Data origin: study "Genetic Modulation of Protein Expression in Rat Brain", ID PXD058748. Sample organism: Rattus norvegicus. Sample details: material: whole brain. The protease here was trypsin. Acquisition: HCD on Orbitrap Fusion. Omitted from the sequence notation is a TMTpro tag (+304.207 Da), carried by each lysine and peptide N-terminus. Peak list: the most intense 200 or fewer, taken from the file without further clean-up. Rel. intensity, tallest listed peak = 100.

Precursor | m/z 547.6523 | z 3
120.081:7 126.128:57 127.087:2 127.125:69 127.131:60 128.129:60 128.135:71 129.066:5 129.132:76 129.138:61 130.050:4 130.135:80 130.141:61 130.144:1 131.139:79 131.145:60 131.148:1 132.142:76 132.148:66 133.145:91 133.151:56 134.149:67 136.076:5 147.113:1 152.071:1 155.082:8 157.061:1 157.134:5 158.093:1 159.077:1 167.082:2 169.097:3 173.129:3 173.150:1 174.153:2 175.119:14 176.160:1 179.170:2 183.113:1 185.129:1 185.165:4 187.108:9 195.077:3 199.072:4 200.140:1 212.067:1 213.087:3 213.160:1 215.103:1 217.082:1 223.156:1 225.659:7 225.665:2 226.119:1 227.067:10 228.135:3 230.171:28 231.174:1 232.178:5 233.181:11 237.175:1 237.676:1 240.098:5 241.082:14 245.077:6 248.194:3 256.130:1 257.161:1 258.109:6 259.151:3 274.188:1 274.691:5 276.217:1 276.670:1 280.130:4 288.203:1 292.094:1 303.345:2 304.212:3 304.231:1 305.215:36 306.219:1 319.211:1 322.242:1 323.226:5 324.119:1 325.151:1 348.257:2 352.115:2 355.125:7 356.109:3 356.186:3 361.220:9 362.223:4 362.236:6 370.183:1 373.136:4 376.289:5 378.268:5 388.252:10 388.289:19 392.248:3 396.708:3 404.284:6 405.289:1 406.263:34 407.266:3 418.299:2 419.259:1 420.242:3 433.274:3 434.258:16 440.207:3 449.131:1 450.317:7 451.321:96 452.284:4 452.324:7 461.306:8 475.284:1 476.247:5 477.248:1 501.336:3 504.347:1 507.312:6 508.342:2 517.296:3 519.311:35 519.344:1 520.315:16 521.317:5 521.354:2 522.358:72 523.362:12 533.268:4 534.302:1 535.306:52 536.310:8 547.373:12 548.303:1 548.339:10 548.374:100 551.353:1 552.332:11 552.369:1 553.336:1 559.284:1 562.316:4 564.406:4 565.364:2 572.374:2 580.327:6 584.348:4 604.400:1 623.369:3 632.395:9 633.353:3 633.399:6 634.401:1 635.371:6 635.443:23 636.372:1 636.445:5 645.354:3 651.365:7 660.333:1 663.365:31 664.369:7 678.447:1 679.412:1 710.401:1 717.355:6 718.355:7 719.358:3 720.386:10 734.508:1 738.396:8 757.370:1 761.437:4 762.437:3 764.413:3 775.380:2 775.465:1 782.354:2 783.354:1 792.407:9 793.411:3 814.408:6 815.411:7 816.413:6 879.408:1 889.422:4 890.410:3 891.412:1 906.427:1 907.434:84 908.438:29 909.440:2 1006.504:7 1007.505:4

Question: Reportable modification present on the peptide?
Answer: Modifications to report: none.

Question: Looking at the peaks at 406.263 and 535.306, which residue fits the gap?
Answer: Between the peaks lies a gap of 129.043, matching glutamate (E), for which the residue mass is 129.043.

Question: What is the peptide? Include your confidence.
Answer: TEQEDVLAK
Posterior probability: 99%

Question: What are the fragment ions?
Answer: 451.321 = y1, 133.145 = reporter, 907.434 = b5, 130.135 = reporter, 131.139 = reporter, 129.132 = reporter, 132.142 = reporter, 522.358 = y2, 128.135 = reporter, 127.125 = reporter, 134.149 = reporter, 132.148 = reporter, 130.141 = reporter, 129.138 = reporter, 128.129 = reporter, 131.145 = reporter, 127.131 = reporter, 126.128 = reporter, 133.151 = reporter, 535.306 = b2, 305.215 = tag ion, 406.263 = b1, 663.365 = b3, 908.438 = b5+i, 635.443 = y3, 523.362 = y2+i, 227.067 = internal-ED-H2O, 187.108 = internal-DV-CO, 792.407 = b4, 536.310 = b2+i, 452.324 = y1+i, 355.125 = internal-QED-H2O, 1006.504 = b6, 664.369 = b3+i, 245.077 = internal-ED, 635.371 = a3, 258.109 = internal-EQ, 507.312 = a2, 240.098 = internal-EQ-H2O, 157.134 = internal-LA-CO, 636.445 = y3+i, 378.268 = a1, 889.422 = b5-H2O, 373.136 = internal-QED, 1007.505 = b6+i, 185.165 = internal-VL-CO, 517.296 = b2-H2O, 645.354 = b3-H2O, 890.410 = b5-NH3, 407.266 = b1+i, 793.411 = b4+i, 764.413 = a4, 775.380 = b4-NH3, 909.440 = b5+2i, 215.103 = internal-DV, 185.129 = internal-LA, 130.144 = reporter, 217.082 = internal-ED-CO, 636.372 = a3+i, 734.508 = y4, 504.347 = y2-H2O, 131.148 = reporter, 213.160 = internal-VL, 891.412 = b5-NH3+i, 306.219 = tag ion+i

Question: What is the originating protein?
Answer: 3',5'-cyclic-AMP phosphodiesterase 4D (Pde4d, P14270), residues 383 to 391 (shared; other genes: 1).